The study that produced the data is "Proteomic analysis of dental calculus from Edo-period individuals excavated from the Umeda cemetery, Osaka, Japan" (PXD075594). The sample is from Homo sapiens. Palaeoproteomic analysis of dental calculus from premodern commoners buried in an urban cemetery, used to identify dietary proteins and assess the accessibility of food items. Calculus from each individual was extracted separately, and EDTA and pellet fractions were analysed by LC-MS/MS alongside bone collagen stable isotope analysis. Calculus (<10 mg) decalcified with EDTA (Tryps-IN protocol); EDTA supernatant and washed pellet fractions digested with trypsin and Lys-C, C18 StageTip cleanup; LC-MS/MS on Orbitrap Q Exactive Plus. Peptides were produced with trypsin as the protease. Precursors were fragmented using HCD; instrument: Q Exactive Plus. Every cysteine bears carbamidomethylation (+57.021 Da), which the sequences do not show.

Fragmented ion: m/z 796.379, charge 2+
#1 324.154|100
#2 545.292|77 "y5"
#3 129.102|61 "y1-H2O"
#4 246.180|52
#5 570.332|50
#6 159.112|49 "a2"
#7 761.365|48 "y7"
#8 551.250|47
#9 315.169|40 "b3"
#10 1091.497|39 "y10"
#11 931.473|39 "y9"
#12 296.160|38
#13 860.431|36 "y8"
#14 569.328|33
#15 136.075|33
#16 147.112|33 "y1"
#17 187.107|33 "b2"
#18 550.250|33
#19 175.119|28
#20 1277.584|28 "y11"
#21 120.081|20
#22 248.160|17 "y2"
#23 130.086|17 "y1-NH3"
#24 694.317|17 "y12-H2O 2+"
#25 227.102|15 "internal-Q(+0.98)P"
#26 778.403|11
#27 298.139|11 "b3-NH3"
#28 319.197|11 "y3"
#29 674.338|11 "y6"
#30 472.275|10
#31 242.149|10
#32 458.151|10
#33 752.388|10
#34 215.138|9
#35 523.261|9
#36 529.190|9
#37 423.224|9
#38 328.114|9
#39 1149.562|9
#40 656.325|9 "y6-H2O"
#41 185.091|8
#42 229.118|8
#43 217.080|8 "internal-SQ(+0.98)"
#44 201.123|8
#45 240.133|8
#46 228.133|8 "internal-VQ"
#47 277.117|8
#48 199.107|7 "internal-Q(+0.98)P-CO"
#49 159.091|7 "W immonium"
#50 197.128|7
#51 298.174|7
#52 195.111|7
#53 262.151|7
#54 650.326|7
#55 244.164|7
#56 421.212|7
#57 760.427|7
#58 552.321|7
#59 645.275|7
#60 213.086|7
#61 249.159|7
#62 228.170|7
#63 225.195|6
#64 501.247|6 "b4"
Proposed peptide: SVQWCAVSQ(+0.98)PEATK
Conf.: secure, 99%
Modifications: deamidation on Q9
Calculated monoisotopic mass: 1590.7348 Da
Explained intensity: 48%
Cleavages seen: 11 of 13
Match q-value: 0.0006
Source protein: Lactotransferrin (LTF, P02788)
Neutral mass: 1590.743 Da